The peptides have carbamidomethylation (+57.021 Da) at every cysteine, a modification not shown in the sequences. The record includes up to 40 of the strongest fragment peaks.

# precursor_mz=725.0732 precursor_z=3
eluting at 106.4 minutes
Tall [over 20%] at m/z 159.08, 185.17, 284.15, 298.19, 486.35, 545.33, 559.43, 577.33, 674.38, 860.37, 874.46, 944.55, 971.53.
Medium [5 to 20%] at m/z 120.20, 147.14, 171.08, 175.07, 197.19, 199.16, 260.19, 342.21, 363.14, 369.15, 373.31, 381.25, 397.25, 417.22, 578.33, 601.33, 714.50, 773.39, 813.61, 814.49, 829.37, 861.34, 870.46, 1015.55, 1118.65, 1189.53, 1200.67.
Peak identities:
y1 +K	147.14
y2 +L	260.19
y3 +L	373.31
y4 +L	486.35
y6 +ID	714.50
y7 +V	813.61
y8 +M	944.55
y9 +A	1015.55
y12 +GGA	1200.67
b4	381.25
b6 +PV	577.33
b7 +P	674.38
b9 +GE	860.37
b4-18	363.14
y5 or y12(2+)	601.33
b9 13C	861.34
Sequence: GHSVPVPGELGGAAMVIDLLLK (prob. 99%)
Calculated monoisotopic mass: 2172.1977 Da
Precursor error: +0.1 ppm
Intensity explained: 38%
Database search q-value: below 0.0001
Species: Mycolicibacterium smegmatis

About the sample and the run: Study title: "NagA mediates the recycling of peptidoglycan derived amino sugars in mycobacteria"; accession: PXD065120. The sample was obtained from Mycolicibacterium smegmatis. Sample conditions: material: whole cells; medium: Middlebrook 7H9; time: mid-exponential phase (OD600 0.8); genotype: nagA deletion mutant. The proteins had been digested by trypsin. Spectrometer: Orbitrap Fusion. MS2 resolution: low (0.5 m/z tolerance).